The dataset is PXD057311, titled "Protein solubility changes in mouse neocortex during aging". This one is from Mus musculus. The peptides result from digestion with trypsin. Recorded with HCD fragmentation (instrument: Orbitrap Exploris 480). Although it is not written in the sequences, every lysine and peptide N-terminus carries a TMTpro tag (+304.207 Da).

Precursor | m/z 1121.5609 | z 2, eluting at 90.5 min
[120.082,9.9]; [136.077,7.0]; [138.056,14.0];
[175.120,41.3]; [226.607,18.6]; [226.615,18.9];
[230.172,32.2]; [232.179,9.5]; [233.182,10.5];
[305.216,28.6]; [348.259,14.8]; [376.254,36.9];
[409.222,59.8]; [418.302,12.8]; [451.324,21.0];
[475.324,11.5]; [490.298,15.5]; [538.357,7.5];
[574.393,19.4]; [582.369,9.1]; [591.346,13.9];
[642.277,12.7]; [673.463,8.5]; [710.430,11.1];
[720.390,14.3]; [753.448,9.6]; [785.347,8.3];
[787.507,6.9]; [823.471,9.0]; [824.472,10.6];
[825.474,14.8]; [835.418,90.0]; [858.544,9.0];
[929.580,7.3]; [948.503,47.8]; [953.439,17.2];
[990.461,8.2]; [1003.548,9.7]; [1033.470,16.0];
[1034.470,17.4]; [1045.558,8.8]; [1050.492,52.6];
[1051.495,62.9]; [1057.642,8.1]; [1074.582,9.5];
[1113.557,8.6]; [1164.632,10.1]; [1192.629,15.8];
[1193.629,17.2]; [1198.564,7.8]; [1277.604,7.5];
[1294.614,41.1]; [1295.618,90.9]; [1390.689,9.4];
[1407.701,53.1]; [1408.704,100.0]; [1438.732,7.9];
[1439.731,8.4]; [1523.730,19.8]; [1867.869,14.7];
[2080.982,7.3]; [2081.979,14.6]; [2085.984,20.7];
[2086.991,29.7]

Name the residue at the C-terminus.
Arginine, R.

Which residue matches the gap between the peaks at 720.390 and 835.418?
The observed gap, 115.028, agrees with the residue mass of aspartate (D), 115.027.

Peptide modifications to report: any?
No, none to report.

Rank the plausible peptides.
{"ANTEDLPFPPASSSDSFR": "99%"}

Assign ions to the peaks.
- imm(F), 120.082
- y(1), 175.120
- whole tag, 305.216
- a(1), 348.259
- b(1), 376.254
- y(3), 409.222
- b(2), 490.298
- b(3), 591.346
- b(4), 720.390
- y(7), 785.347
- b(5), 835.418
- b(6), 948.503
- y(9), 953.439
- y(10)-NH3, 1033.470
- y(10)-NH3 13C, 1034.470
- b(7), 1045.558
- y(10), 1050.492
- y(10) 13C, 1051.495
- a(8), 1164.632
- b(8), 1192.629
- b(8) 13C, 1193.629
- y(12), 1294.614
- y(13), 1407.701